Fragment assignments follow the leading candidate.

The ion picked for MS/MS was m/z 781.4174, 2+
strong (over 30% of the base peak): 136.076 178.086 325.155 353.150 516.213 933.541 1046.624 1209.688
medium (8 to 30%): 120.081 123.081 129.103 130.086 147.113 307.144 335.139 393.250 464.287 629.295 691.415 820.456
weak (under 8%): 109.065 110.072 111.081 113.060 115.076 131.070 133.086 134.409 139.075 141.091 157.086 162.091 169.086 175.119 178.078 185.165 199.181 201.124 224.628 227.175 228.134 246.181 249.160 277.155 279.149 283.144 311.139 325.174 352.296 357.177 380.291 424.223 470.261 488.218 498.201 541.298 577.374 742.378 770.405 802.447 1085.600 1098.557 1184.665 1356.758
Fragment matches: y1+ +K at 147.11; y2+ +V at 246.18; y3+ +F at 393.25; y4+ +A at 464.29; y5+ +L at 577.37; y6+ +N at 691.42; y7+ +E at 820.46; y8+ +L at 933.54; y9+ +L at 1046.62; y10+ +Y at 1209.69; y11+ +F at 1356.76; b2+ +[Acetyl]-YF at 353.15; b3+ +Y at 516.21; b4+ +L at 629.30; b5+ +L at 742.38; b8+ +ENL at 1098.56; y1-H2O+ at 129.10; y1-NH3+ at 130.09; y7-H2O+ at 802.45; b2-H2O+ at 335.14; b3-H2O+ at 498.20; a1+ at 178.09; a2+ at 325.16; a3+ at 488.22; int LL-CO at 199.18; int LL at 227.18; int NL at 228.13; int YL-CO at 249.16; int YL at 277.16; int FY-CO at 283.14; int FY at 311.14; int LEN at 357.18; int FYL at 424.22; int LLEN at 470.26; imm F at 120.08; imm Y at 136.08
Assignment: [Acetyl]-YFYLLENLAFVK [80%]

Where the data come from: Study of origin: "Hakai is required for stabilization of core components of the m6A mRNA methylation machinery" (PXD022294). The specimen is from Drosophila melanogaster. Sample details: strain: S2R+; material: cells; genotype: control knockdown (lacZ dsRNA). Cleavage enzyme: trypsin. Instrument: Q Exactive Plus; fragmentation: HCD.